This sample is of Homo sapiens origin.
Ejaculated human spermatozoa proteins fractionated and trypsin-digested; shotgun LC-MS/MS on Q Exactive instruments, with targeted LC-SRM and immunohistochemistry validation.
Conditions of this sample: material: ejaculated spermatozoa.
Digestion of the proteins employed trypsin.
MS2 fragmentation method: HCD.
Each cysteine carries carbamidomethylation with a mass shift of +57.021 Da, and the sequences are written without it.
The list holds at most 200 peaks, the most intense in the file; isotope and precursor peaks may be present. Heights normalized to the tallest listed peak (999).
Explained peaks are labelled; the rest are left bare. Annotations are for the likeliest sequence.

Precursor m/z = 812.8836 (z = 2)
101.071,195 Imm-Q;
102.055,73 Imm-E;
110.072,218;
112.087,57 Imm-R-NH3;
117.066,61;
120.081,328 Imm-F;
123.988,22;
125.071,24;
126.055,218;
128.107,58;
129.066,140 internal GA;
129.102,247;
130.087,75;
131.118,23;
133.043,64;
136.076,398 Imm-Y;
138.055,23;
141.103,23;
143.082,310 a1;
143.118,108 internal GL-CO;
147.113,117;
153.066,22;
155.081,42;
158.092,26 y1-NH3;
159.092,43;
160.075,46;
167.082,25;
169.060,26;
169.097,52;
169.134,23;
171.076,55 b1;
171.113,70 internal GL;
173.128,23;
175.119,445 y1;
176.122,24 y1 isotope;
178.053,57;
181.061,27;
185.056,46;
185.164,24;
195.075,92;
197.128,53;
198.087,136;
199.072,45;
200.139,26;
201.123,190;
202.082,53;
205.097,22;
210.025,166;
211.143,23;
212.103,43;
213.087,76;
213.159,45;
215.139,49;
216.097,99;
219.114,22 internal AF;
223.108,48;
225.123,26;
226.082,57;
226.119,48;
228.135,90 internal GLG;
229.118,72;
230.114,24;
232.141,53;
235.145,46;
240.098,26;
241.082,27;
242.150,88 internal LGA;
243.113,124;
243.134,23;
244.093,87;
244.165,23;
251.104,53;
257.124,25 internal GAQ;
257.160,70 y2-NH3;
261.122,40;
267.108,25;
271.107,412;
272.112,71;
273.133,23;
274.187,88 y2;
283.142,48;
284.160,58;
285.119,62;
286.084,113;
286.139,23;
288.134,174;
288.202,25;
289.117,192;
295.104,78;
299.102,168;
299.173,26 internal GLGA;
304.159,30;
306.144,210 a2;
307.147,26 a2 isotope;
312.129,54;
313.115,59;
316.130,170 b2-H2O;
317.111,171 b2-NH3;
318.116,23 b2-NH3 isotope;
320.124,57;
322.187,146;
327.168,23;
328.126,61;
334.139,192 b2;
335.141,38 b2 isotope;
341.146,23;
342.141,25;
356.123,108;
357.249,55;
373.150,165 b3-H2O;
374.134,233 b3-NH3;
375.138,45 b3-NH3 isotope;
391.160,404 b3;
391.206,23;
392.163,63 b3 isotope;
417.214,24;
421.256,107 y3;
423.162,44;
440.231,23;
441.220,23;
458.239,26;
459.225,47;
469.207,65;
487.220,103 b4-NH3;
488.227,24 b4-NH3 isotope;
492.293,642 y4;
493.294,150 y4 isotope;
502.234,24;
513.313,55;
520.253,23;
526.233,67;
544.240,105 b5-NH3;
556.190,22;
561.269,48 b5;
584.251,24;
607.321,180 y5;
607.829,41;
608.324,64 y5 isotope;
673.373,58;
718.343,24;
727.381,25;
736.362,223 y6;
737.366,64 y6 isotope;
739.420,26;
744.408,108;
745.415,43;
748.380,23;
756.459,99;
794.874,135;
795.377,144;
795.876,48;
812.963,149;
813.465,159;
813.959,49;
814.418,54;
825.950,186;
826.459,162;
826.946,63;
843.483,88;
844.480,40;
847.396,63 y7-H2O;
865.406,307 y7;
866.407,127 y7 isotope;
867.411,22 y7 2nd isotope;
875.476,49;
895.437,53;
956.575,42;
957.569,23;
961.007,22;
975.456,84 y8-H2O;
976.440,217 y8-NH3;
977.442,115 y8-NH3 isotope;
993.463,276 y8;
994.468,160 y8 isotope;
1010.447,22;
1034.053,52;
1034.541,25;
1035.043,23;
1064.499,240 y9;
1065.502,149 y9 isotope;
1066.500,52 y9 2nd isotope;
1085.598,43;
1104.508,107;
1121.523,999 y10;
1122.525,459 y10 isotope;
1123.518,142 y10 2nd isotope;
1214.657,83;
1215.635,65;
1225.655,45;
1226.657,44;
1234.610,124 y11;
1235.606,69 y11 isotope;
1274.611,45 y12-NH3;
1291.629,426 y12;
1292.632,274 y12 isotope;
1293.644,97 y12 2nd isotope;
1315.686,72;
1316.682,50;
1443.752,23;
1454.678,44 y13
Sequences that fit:
* [Acetyl]-QYGLGAQEEDAFVR (0.99)
Formula: C71H105N19O25
Calculated mass: 1623.7529 Da
Mass error: -0.2 ppm
Cleavages seen: 13 of 13
Protein: Peroxisomal membrane protein 11C (PEX11G, Q96HA9)
Stretches of unproven order: none